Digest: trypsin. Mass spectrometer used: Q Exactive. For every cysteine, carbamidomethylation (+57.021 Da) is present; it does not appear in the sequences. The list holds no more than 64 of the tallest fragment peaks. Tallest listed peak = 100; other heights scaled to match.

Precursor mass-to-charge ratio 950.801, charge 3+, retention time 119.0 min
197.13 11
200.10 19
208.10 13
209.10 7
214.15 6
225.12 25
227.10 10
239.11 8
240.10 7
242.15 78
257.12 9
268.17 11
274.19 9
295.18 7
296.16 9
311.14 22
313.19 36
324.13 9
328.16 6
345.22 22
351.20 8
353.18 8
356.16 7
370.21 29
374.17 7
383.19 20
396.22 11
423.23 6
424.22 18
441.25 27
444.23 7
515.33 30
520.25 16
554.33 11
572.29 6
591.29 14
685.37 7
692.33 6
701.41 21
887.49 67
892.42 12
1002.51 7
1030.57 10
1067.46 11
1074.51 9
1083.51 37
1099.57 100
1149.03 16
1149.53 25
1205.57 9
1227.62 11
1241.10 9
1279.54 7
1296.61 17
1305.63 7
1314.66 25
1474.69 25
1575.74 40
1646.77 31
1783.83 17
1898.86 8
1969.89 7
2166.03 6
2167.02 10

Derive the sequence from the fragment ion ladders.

The 3+ precursor at m/z 950.801 corresponds to a neutral mass of 2849.381 Da.

y ladder as read from the C-terminus, with water plus a proton (19.018) as the base:
y2 274.19: +255.17 = possibly R + V (order not shown)
y3 345.22: +71.03 = A
y5 515.33: +170.11 = possibly A + V, or G + L/I (order not shown)
y6 701.41: +186.08 = W
y7 887.49: +186.08 = W
y8 1002.51: +115.02 = D
y9 1099.57: +97.06 = P
y10 1227.62: +128.05 = Q
y11 1314.66: +87.04 = S
y12 1474.69: +160.03 = C(+57.02)
y13 1575.74: +101.05 = T
y14 1646.77: +71.03 = A
y15 1783.83: +137.06 = H
y16 1898.86: +115.03 = D
y17 1969.89: +71.03 = A
y19 2166.03: +196.14 = possibly P + V (order not shown)
From the last y ion to the intact peptide (MH+): 684.36 = a gap, not read here

b series, read from the N-terminus, beginning at a proton (1.007):
b2 242.15: +241.14 = possibly L/I + Q (order not shown)
b3 370.21: +128.06 = Q
b4 441.25: +71.04 = A
b5 554.33: +113.08 = L/I
b6 685.37: +131.04 = M

Result: (241.14 Da)QALM(196.14 Da)ADHATCSQPDWW(170.11 Da)A(255.17 Da), incomplete where a mass is shown. I and L are not distinguished.

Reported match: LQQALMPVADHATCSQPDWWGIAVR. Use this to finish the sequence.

241.14 = LQ (calculated 241.143)
196.14 = PV (calculated 196.121)
170.11 = GI (calculated 170.106)
255.17 = VR (calculated 255.170)
The peptide's calculated mass is 2849.374 Da.

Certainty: confident, 99%
Interpreted peaks: 197.13 int PV | 200.10 int QA | 209.10 int HA | 214.15 a2 | 225.12 b2-NH3 | 242.15 b2 | 257.12 int QQ | 268.17 int PVA | 274.19 y2 | 313.19 int QAL | 324.13 int ADH | 328.16 int QQA | 345.22 y3 | 353.18 b3-NH3 | 370.21 b3 | 383.19 int PVAD | 423.23 b4-H2O | 424.22 b4-NH3 | 441.25 b4 | 444.23 int QALM | 515.33 y5 | 520.25 int PVADH | 554.33 b5 | 591.29 int PVADHA | 685.37 b6 | 701.41 y6 | 887.49 y7 | 892.42 y15 2+ | 1002.51 y8 | 1074.51 y19-H2O 2+ | 1083.51 y19 2+ | 1099.57 y9 | 1149.03 y20 2+ | 1149.53 y20 2+ isotope | 1205.57 y21 2+ | 1227.62 y10 | 1241.10 y22 2+ | 1296.61 y23-NH3 2+ | 1314.66 y11 | 1474.69 y12 | 1575.74 y13 | 1646.77 y14 | 1783.83 y15 | 1898.86 y16 | 1969.89 y17 | 2166.03 y19 | 2167.02 y19 isotope